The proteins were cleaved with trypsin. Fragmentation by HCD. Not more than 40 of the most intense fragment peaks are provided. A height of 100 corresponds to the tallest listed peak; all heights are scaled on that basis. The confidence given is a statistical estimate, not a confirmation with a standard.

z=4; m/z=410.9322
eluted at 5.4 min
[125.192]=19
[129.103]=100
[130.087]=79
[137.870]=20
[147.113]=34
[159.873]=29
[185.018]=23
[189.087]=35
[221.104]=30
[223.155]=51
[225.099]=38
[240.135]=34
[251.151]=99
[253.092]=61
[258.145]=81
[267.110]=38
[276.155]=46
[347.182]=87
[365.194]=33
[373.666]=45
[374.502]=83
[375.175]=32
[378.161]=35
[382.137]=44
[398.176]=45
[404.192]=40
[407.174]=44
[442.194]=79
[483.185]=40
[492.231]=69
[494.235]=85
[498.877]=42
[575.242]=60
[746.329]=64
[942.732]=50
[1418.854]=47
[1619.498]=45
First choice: HLNEHDHEHSEEK (0.99)
Modifications: none
Monoisotopic mass: 1639.6975 Da
Intensity explained: 68%
Cleavages seen: 8 of 12
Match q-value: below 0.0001
Precursor neutral mass: 1639.700 Da
Annotated peaks: 129.103 y1-H2O; 130.087 y1-NH3; 147.113 y1; 223.155 a2; 225.099 internal HS; 251.151 b2; 253.092 internal HD; 258.145 y2-H2O; 267.110 internal EH; 276.155 y2; 347.182 b3-H2O; 365.194 b3; 373.666 b6²⁺; 382.137 internal EHD; 442.194 b7²⁺; 483.185 internal EHSE; 492.231 y4; 494.235 b4; 498.877 b12³⁺; 575.242 b9²⁺; 746.329 b6